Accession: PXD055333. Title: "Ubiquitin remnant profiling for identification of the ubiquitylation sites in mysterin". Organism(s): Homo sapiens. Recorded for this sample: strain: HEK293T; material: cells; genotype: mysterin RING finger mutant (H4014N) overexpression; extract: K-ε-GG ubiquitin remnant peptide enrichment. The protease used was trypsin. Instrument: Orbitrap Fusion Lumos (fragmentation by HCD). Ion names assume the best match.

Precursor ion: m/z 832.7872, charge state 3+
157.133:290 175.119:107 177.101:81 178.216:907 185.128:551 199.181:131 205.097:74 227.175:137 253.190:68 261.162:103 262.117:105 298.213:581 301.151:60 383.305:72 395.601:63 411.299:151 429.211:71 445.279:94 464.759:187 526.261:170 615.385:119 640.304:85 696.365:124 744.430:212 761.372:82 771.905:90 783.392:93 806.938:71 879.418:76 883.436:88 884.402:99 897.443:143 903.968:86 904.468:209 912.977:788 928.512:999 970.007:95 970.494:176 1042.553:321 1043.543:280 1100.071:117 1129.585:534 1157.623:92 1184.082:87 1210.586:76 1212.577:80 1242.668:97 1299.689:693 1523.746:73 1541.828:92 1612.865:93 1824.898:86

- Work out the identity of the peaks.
  157.133: a2, 175.119: y1, 185.128: b2, 199.181: II-CO internal, 227.175: II internal, 261.162: LF internal, 262.117: FN internal, 298.213: b3, 383.305: a4, 411.299: b4, 429.211: DAK[+114.0429] internal, 464.759: y8++, 526.261: PDAK[+114.0429] internal, 615.385: y5, 696.365: PDAK[+114.0429]GL internal, 744.430: y6, 806.938: y14++, 903.968: y16-H2O++, 904.468: y16-NH3++, 912.977: y16++, 928.512: y8, 970.007: y17++, 1042.553: y9, 1100.071: y19++, 1129.585: y10, 1242.668: y11, 1299.689: y12, 1541.828: y13, 1612.865: y14

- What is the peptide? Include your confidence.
  AIILFNPDAK[+114.0429]GLSNPSEVEVLR
Probability correct: 0.99

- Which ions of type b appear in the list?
  b2, b3 and b4.

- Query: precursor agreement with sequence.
  Theoretical m/z 832.7867; mass error +0.6 ppm.

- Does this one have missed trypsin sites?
  The peptide contains none.

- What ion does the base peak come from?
  Ion y8 is the peak at m/z 928.512: the last 8 residues (PSEVEVLR), charge 1+.